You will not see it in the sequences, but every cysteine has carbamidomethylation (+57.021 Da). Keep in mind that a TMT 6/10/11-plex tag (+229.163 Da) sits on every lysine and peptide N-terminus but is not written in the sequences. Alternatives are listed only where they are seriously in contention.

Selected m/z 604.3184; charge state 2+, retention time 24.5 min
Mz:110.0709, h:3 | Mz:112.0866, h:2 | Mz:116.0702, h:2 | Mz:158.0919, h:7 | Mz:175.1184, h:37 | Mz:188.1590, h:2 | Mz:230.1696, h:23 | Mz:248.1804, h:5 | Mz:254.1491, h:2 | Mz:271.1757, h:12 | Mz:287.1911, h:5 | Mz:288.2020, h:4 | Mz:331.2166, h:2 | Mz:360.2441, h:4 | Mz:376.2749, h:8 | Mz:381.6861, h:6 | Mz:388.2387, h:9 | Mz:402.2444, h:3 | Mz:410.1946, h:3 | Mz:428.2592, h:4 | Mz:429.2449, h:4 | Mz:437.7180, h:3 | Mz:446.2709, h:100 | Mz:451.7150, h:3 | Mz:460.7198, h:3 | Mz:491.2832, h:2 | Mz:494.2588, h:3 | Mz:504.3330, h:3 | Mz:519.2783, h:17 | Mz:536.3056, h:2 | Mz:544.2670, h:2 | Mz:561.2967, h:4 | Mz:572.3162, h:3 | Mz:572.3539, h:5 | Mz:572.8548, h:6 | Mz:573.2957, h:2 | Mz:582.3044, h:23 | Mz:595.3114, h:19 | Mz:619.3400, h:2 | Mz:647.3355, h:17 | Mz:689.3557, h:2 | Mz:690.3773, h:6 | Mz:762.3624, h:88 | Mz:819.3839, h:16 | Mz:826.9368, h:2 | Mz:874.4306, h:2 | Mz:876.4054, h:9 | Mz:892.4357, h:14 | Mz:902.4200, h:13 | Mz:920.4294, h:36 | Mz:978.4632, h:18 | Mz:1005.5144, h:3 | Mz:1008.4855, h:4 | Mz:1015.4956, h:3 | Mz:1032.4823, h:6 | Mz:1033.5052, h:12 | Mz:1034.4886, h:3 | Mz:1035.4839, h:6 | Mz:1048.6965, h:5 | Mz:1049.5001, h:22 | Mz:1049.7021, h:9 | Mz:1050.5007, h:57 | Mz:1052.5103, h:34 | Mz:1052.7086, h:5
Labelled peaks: y1 = 175.1184 | y2 = 288.2020 | y4 = 446.2709 | y5 = 561.2967 | y6 = 689.3557 | b1 = 287.1911 | b2 = 388.2387 | b3 = 519.2783 | b4 = 647.3355 | b5 = 762.3624 | b6 = 819.3839 | b7 = 920.4294 | b8 = 1033.5052 | y1-NH3 = 158.0919 | y2-NH3 = 271.1757 | y4-H2O = 428.2592 | y4-NH3 = 429.2449 | y5-NH3 = 544.2670 | b7-H2O = 902.4200 | b8-H2O = 1015.4956 | a2 = 360.2441 | a3 = 491.2832 | a4 = 619.3400 | a7 = 892.4357 | a8 = 1005.5144 | precursor-H2O^2+ = 595.3114 | imm. R-NH3 = 112.0866 | tag ion = 230.1696
Top hit: GTMQDGTIR (99%)
Chemical formula: C46[13C]4H87N14[15N]O17S; Monoisotopic mass: 1206.6230 Da; Precursor mass error: -0.6 ppm; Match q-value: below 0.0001; From protein: alcohol dehydrogenase (ADH1C, A0ABI7ZWV5); Position in protein: 122-130; Protein's organism: Felis catus; Precursor neutral mass: 1206.622 Da; Stretches of unproven order: none

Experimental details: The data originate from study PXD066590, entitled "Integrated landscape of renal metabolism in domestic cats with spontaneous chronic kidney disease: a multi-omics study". Sample source (organism): Felis catus. Conditions of this sample: material: kidney cortex. The digestion used trypsin. Instrument for these spectra: Orbitrap Fusion Lumos.